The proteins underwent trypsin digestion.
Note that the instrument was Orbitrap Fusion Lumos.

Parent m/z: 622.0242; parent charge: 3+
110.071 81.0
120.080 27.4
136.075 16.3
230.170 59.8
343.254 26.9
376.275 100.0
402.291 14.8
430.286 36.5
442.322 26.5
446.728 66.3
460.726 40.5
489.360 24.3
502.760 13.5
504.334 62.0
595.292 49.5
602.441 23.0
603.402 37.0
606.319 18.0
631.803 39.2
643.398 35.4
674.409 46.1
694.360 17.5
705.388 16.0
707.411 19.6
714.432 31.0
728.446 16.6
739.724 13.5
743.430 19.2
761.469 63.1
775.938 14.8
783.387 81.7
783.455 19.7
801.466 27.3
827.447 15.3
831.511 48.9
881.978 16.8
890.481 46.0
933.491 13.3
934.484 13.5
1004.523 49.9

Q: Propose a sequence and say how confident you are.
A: [+229.1629]-SLPFSENVSAVQK[+229.1629]
Match probability: 98%
Other candidates: -

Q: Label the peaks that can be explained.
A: [(376.275, "y1+"), (504.334, "y2+"), (603.402, "y3+"), (761.469, "y5+"), (430.286, "b2+"), (674.409, "b4+"), (890.481, "b6+"), (1004.523, "b7+"), (743.430, "b5-H2O+"), (402.291, "a2+"), (120.080, "imm(F)"), (230.170, "cleaved tag")]

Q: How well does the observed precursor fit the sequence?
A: Using the theoretical m/z of 622.0242, one obtains an error of 0.0 ppm.

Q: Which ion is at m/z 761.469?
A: m/z: 761.469 | Ion: y5+ | Description: the last 5 residues (SAVQK), charge 1+

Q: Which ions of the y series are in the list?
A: y1, y2, y3 and y5.